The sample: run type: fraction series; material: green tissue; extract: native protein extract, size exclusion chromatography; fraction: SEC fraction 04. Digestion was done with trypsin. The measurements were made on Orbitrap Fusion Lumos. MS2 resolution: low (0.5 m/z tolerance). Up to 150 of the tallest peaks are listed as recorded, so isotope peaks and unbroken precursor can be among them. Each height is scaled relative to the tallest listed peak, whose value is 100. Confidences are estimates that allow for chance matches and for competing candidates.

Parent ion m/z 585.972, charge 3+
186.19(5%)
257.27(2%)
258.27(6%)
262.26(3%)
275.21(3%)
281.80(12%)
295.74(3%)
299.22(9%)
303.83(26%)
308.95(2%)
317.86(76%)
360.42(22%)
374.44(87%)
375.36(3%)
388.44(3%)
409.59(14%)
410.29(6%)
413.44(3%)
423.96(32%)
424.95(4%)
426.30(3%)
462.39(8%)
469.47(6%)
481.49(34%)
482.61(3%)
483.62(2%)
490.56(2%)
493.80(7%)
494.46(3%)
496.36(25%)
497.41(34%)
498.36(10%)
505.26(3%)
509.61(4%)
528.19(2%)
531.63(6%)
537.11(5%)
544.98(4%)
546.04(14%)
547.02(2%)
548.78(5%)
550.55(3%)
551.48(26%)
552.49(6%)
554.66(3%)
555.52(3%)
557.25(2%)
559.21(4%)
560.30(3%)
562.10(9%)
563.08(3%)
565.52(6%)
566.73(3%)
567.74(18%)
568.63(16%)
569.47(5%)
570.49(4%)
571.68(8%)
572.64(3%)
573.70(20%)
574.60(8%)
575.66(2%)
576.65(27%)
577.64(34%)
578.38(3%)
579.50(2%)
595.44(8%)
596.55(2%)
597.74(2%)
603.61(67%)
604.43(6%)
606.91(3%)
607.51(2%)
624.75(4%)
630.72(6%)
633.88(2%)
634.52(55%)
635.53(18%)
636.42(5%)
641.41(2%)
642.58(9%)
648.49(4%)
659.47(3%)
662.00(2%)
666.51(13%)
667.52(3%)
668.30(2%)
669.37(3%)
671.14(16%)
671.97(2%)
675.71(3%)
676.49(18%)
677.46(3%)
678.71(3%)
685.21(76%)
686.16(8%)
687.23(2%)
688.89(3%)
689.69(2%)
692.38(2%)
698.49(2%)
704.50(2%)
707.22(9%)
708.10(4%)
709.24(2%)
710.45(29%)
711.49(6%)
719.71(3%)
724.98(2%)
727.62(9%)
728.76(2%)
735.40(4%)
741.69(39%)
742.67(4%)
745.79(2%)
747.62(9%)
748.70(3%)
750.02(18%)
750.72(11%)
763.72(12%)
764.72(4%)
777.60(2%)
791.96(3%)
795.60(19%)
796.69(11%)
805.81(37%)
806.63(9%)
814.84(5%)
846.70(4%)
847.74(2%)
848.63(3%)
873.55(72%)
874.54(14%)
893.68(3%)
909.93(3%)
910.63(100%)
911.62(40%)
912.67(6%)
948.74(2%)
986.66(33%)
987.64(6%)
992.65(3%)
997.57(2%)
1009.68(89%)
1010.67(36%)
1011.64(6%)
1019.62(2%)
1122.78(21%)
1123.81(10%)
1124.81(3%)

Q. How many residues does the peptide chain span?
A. It has 15 residues.

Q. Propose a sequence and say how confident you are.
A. TRPAAHLVDEDYIQK
Match confidence: 99%

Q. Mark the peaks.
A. b_6 2+ 317.86; b_7 2+ 374.44; y_3 388.44; b_8 2+ 423.96; b_9 2+ 481.49; y_8-H2O 2+ 496.36; b_5 497.41; b_5 M+1 498.36; b_10 2+ 546.04; y_4 551.48; y_4 M+1 552.49; y_9 2+ 562.10; b_11 2+ 603.61; b_6 634.52; b_6 M+1 635.53; y_5 666.51; y_5 M+1 667.52; b_12 2+ 685.21; b_13 2+ 741.69; b_7 747.62; b_7 M+1 748.70; y_13 2+ 750.02; y_6 795.60; y_6 M+1 796.69; b_14 2+ 805.81; b_8 846.70; b_8 M+1 847.74; y_7 910.63; y_7 M+1 911.62; y_8 1009.68; y_8 M+1 1010.67; y_9 1122.78; y_9 M+1 1123.81